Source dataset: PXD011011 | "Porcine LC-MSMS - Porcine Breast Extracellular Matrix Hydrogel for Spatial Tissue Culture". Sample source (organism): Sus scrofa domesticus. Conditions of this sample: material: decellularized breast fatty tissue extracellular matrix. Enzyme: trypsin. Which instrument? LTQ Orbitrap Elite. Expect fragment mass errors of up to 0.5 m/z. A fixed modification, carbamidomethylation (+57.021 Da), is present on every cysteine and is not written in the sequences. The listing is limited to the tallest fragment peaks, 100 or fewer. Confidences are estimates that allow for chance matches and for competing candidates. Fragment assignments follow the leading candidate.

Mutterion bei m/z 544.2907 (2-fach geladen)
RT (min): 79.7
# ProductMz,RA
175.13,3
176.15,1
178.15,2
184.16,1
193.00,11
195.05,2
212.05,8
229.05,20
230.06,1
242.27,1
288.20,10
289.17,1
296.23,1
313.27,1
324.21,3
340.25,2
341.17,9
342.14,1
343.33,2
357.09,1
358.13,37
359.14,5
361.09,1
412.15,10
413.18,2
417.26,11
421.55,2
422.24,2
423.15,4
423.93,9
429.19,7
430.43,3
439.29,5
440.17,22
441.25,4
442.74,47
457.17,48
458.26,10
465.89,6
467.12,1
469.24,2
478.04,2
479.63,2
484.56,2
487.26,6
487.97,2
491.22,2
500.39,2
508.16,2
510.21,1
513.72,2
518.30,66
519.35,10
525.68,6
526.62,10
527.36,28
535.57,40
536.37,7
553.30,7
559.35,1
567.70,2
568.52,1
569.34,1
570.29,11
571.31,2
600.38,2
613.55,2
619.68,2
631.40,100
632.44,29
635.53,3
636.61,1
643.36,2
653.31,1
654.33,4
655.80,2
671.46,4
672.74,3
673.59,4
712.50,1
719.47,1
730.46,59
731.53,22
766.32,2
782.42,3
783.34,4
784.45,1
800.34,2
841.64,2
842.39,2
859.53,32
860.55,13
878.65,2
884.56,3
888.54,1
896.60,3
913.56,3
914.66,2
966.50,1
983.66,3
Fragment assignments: 175.13: y1 | 212.05: b2-NH3 | 229.05: b2 | 288.20: y2 | 340.25: b3-H2O | 341.17: b3-NH3 | 358.13: b3 | 359.14: b3 iso1 | 417.26: y3 | 429.19: a4 | 439.29: b4-H2O | 440.17: b4-NH3 | 441.25: b4-NH3 iso1 | 457.17: b4 | 458.26: b4 iso1 | 487.26: y8^2 | 518.30: y4 | 519.35: y4 iso1 | 535.57: precursor-H2O^2 | 553.30: b5-NH3 | 570.29: b5 | 571.31: b5 iso1 | 631.40: y5 | 632.44: y5 iso1 | 654.33: b6-NH3 | 671.46: b6 | 730.46: y6 | 731.53: y6 iso1 | 782.42: b7-H2O | 783.34: b7-NH3 | 784.45: b7-NH3 iso1 | 800.34: b7 | 859.53: y7 | 860.55: y7 iso1 | 913.56: b8 | 914.66: b8 iso1
Proposed peptide: NNEVITEIR
Probability: 0.99
Alternative assignments: none
Theoretical neutral mass: 1086.5669 Da; Precursor mass error: -0.1 ppm; Explained intensity: 72%; Backbone bonds with an ion: 8 of 8; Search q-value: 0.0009; Specificity: one end was not made by the enzyme; Order not shown by the fragments: none